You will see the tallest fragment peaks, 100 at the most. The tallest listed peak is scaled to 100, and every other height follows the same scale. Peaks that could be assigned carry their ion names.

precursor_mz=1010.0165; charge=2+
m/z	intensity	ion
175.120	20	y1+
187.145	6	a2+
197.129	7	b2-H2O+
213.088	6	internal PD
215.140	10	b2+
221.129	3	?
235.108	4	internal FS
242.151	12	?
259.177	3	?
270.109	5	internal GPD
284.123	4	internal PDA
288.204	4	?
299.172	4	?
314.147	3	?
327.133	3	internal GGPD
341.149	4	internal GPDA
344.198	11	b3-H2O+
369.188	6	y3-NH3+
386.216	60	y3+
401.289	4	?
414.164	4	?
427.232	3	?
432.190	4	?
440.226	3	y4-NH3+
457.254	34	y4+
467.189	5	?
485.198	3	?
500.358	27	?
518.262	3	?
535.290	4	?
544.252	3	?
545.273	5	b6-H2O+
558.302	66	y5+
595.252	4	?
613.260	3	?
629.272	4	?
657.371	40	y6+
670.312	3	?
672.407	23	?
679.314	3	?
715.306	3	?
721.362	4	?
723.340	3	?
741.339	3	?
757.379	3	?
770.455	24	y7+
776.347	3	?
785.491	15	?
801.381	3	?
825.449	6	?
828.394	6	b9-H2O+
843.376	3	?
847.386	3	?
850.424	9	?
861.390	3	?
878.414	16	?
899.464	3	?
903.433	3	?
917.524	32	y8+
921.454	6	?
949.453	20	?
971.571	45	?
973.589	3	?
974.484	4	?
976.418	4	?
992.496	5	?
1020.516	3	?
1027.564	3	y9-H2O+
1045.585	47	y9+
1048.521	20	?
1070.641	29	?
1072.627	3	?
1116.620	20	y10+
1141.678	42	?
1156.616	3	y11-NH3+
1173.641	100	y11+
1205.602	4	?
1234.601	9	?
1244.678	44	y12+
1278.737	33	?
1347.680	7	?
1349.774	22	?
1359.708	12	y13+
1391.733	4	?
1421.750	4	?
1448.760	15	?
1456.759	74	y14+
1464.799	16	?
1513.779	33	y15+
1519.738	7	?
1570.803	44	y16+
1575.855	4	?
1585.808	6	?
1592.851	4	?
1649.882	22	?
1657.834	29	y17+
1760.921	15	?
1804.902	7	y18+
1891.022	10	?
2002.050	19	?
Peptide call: LTFSGGPDAGAQFLVTAPNR
Reliability: near certain
Runners-up: none in contention
Modifications: none | Elemental formula: C90H139N25O28 | Calculated monoisotopic mass: 2018.0221 Da | Precursor mass error: -1.8 ppm | Explained intensity: 57% | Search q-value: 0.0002 | From protein: phospholipase C (plcN1, A0ABY3YUT3) | Protein positions: 525-544 | Organism: Streptomyces rimosus | Precursor neutral mass: 2018.018 Da | Stretches of unproven order: L1-T2, P18-N19

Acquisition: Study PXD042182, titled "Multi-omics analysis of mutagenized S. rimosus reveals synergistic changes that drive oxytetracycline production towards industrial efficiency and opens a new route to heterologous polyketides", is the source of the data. Taxonomy: Streptomyces rimosus subsp. rimosus. Glass-bead lysis in ammonium bicarbonate, trifluoroethanol, DTT/iodoacetamide, trypsin digestion, SepPak cleanup; nanoLC C18 67 min gradient on Q Exactive Plus, data-dependent top 10 HCD; MaxQuant label-free quantification. Sample details: material: cells. The digestion used trypsin. Note that fragments of known charge are reported as if singly charged.